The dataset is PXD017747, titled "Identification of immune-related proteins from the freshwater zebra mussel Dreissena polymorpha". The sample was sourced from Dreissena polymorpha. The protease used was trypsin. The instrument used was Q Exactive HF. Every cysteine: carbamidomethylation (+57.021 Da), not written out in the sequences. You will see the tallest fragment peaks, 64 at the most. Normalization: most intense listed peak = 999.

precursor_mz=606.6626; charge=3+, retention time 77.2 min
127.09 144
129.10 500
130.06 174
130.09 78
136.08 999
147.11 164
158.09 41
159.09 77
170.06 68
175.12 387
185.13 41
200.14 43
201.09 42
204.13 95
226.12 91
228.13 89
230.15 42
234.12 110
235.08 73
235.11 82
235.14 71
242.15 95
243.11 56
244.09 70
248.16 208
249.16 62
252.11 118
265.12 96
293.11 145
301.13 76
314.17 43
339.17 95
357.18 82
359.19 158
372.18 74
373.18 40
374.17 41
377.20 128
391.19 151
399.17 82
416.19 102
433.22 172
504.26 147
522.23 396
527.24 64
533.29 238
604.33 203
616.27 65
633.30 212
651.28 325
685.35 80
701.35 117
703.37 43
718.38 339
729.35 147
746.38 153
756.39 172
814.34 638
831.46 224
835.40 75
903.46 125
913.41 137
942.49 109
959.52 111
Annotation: y1-H2O = 129.10 | y7 = 718.38 | y5 = 533.29 | y8 = 831.46 | b5 = 633.30 | y2 = 248.16 | y6 = 604.33 | b3 = 433.22 | y1 = 147.11 | y3-H2O = 359.19 | b6 = 746.38 | b6-NH3 = 729.35 | b4 = 504.26 | y3 = 377.20 | y7-NH3 = 701.35 | y9 = 959.52 | a2 = 234.12 | y9-NH3 = 942.49 | b3-NH3 = 416.19 | int(AGV) = 228.13 | int(AGVE) = 357.18 | y1-NH3 = 130.09 | b5-NH3 = 616.27 | int(NAG) = 243.11 | int(AEL) = 314.17 | y2-H2O = 230.15
Possible peptides: {"NFK(+43.01)AELLQLNAGVETK": "medium", "(+43.01)-NFKAELLQLNAGVETK": "very low"}
Neutral mass: 1816.966 Da